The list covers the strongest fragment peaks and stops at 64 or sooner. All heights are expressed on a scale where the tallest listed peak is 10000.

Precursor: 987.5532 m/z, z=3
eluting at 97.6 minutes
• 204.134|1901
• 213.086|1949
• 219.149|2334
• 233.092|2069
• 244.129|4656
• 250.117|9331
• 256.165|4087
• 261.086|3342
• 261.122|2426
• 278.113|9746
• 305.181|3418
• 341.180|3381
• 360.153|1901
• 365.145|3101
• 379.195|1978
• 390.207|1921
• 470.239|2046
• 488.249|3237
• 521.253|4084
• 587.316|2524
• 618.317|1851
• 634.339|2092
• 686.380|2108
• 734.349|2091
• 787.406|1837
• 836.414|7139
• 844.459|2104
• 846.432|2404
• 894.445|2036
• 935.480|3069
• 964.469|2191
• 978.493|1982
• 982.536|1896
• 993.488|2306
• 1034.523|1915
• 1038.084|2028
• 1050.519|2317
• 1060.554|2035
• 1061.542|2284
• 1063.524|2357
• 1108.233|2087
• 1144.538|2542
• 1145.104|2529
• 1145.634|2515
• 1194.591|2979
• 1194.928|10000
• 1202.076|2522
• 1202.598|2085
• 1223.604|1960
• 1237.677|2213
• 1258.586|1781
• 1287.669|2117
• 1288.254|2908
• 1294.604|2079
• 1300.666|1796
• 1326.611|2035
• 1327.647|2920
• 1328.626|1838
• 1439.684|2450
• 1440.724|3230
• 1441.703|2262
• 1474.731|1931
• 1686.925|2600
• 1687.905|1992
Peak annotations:
* 390.21 = y(6)^2
* 1686.93 = y(14)
* 1038.08 = y(17)^2 +IFK
* 256.17 = b(3) +ALA
* 488.25 = b(5) +MT
* 787.41 = b(8) +ALD
* 686.38 = b(13)^2
* 470.24 = b(5)-18
Proposed sequence: ALAMTALDVIFKPELLEGIREDFKLK - low

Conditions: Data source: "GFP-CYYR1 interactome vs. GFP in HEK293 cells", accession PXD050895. This one is from Homo sapiens. Sample conditions: strain: HEK293; material: cell lysate; extract: GFP-Trap affinity pull-down. The digesting enzyme was trypsin. Instrument: Q Exactive HF-X, HCD.